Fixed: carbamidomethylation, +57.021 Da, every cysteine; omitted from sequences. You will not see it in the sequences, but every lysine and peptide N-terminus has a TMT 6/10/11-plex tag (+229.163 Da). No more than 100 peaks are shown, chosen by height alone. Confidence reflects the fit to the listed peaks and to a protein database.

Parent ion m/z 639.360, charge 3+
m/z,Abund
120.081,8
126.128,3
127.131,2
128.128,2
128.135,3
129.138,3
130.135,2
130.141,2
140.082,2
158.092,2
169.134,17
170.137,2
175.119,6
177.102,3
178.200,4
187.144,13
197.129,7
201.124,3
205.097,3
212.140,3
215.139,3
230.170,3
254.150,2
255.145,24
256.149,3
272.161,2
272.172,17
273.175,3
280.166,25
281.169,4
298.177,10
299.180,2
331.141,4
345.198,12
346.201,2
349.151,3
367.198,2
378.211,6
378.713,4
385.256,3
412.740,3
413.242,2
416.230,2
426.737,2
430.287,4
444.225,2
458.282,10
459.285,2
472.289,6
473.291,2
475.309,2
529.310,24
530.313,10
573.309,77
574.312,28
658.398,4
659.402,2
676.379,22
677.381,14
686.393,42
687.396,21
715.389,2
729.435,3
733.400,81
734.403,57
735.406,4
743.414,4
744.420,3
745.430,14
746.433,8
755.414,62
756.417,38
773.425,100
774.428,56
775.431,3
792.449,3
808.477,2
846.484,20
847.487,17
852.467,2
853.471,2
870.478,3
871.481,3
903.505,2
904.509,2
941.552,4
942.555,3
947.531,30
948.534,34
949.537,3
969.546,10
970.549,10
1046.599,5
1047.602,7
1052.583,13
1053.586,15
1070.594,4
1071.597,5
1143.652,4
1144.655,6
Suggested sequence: DIDLSPVTIGFGSIPR
Probability correct: 99%
Other possibilities: none
Formula: C84[13C]4H143N20[15N]O26
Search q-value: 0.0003
From protein: Cytochrome P450 2E1 (Cyp2e1, Q05421)
Taxon: Mus musculus
Observed mass: 1915.058 Da
Fragment matches: [(120.081, "Imm-F"), (126.128, "tag reporter"), (127.131, "tag reporter"), (128.128, "tag reporter"), (128.135, "tag reporter"), (129.138, "tag reporter"), (130.135, "tag reporter"), (130.141, "tag reporter"), (158.092, "y1-NH3"), (169.134, "int PV-CO"), (170.137, "int PV-CO iso1"), (175.119, "y1"), (177.102, "int GF-CO"), (187.144, "int TI-CO"), (197.129, "int PV"), (201.124, "int LS"), (205.097, "int GF"), (215.139, "int TI"), (230.170, "tag ion"), (254.150, "int TIG-H2O"), (255.145, "y2-NH3"), (256.149, "y2-NH3 iso1"), (272.161, "int TIG"), (272.172, "y2"), (273.175, "y2 iso1"), (280.166, "int LSP-H2O"), (281.169, "int LSP-H2O iso1"), (298.177, "int LSP"), (299.180, "int LSP iso1"), (345.198, "b1"), (346.201, "b1 iso1"), (349.151, "int GFGS"), (385.256, "y3"), (430.287, "a2"), (458.282, "b2"), (459.285, "b2 iso1"), (472.289, "y4"), (473.291, "y4 iso1"), (529.310, "y5"), (530.313, "y5 iso1"), (573.309, "b3"), (574.312, "b3 iso1"), (658.398, "a4"), (659.402, "a4 iso1"), (676.379, "y6"), (677.381, "y6 iso1"), (686.393, "b4"), (687.396, "b4 iso1"), (715.389, "y7-H2O"), (733.400, "y7"), (734.403, "y7 iso1"), (735.406, "y7 iso2"), (745.430, "a5"), (746.433, "a5 iso1"), (755.414, "b5-H2O"), (756.417, "b5-H2O iso1"), (773.425, "b5"), (774.428, "b5 iso1"), (775.431, "b5 iso2"), (846.484, "y8"), (847.487, "y8 iso1"), (852.467, "b6-H2O"), (853.471, "b6-H2O iso1"), (870.478, "b6"), (871.481, "b6 iso1"), (941.552, "a7"), (942.555, "a7 iso1"), (947.531, "y9"), (948.534, "y9 iso1"), (949.537, "y9 iso2"), (969.546, "b7"), (970.549, "b7 iso1"), (1046.599, "y10"), (1047.602, "y10 iso1"), (1052.583, "b8-H2O"), (1053.586, "b8-H2O iso1"), (1070.594, "b8"), (1071.597, "b8 iso1"), (1143.652, "y11")]

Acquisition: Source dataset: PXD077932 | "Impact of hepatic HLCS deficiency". Sample: Mus musculus. Recorded for this sample: run type: fraction series; material: liver; genotype: Hlcs floxed; time: 24 h fasted; tmt mix: eGFP-injected control and iCre-injected Hlcs liver knockout; fraction: 8. Proteolysis: trypsin. Instrument and fragmentation method: Orbitrap Fusion Lumos, HCD.